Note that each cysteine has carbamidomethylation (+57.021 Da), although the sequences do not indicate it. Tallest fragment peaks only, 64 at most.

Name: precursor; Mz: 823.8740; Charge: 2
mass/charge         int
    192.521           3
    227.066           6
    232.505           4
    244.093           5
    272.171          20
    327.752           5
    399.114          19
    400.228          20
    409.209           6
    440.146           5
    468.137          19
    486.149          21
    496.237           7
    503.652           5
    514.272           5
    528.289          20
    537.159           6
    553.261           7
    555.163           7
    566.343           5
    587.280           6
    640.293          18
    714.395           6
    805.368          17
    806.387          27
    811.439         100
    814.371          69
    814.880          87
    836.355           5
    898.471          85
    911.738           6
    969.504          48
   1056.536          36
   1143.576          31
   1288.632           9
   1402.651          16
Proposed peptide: QDDGSSSASPSVQGAPR picked at isotope +1
Chance of being right: 90%
Competing matches: n/a
PTMs: none
Intensity explained: 78%
Backbone bonds with an ion: 10 of 16
From protein: WAS protein family homolog 6 (WASH6P, Q9NQA3)
Protein's organism: Homo sapiens
Neutral mass: 1645.733 Da (M+1 peak)
Order taken from the database: Q1-D2, D3-S5, S11-V12, G14-A15, P16-R17
Peak annotations: y2 (272.171); y4 (400.228); y5 (528.289); y7 (714.395); y8 (811.439); y9 (898.471); y10 (969.504); y11 (1056.536); y12 (1143.576); y15 (1402.651); b2 (244.093); b2-NH3 (227.066); b4-NH3 (399.114); b5-NH3 (486.149); precursor-H2O^2+ (814.371); precursor-H2O^2+ M+1 (814.880)

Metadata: Biological source: Homo sapiens. Experimental condition: material: cell lysate tryptic digest; method: 1D RP UHPLC-MS/MS, 180 min gradient. The protease used was trypsin. Which fragmentation method? HCD.